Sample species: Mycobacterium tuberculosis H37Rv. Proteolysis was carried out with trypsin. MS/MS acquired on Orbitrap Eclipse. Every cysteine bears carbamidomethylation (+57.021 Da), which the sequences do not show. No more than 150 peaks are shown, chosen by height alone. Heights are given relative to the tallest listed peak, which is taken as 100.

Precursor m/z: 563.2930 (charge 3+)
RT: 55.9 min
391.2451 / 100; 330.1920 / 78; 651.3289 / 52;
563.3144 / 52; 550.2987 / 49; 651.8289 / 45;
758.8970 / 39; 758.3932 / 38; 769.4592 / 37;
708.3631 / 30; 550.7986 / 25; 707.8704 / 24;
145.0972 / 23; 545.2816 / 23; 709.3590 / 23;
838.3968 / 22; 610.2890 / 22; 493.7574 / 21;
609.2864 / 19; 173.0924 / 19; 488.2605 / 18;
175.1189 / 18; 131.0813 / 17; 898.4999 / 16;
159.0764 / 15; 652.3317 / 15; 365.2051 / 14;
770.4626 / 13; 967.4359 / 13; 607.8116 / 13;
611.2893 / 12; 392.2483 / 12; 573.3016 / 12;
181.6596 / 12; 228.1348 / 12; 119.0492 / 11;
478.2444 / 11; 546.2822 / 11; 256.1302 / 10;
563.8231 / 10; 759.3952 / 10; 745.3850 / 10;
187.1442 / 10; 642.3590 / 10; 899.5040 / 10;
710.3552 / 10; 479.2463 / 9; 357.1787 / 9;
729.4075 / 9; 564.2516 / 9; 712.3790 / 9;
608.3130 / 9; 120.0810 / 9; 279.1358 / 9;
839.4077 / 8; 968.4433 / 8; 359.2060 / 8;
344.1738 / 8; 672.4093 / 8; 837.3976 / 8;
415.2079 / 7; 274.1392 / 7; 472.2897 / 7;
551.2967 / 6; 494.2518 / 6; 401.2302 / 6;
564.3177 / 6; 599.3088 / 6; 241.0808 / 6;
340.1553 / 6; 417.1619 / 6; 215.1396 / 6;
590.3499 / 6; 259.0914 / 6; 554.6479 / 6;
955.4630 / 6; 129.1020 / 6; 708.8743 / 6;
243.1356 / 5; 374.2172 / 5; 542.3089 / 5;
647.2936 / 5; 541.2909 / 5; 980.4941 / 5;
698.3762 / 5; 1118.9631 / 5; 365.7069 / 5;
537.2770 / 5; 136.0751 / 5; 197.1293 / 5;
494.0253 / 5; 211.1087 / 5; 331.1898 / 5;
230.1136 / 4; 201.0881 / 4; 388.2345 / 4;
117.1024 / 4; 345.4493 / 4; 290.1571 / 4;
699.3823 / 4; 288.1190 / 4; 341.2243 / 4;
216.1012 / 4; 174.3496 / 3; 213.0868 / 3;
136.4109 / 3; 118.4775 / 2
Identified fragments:
- y12++, 651.3289
- y10++, 550.2987
- y12++ 13C, 651.8289
- y14++ 13C, 758.8970
- y14++, 758.3932
- y10++ 13C, 550.7986
- y13++, 707.8704
- a2, 145.0972
- y9++, 493.7574
- b2, 173.0924
- y1, 175.1189
- y12++ 13C2, 652.3317
- y6++, 365.2051
- y11++, 607.8116
- b3-H2O, 256.1302
- y14++ 13C2, 759.3952
- int. DLGA, 357.1787
- y6, 729.4075
- y6-NH3, 712.3790
- y11++ 13C, 608.3130
- b3, 274.1392
- y10++ 13C2, 551.2967
- y10-H2O++, 541.2909
- y6++ 13C, 365.7069
ID: TATLSDLGAEPATERR
Confidence: 0.99
Molecular formula: C69H118N22O27
Calculated mass: 1686.8537 Da
From protein: Putative S-adenosyl-L-methionine-dependent methyltransferase Rv0830 (Rv0830, P9WFI3)
Location: 136-151
Taxon: Mycobacterium tuberculosis
Stretches of unproven order: T1-A2, G8-E10, P11-R15
Likely also present: SAEEVMAMTR, 2+, precursor 562.76. Ions: b2 159.0764, b3 288.1190, b4 417.1619, y4 478.2444, y5 609.2864, y7 837.3976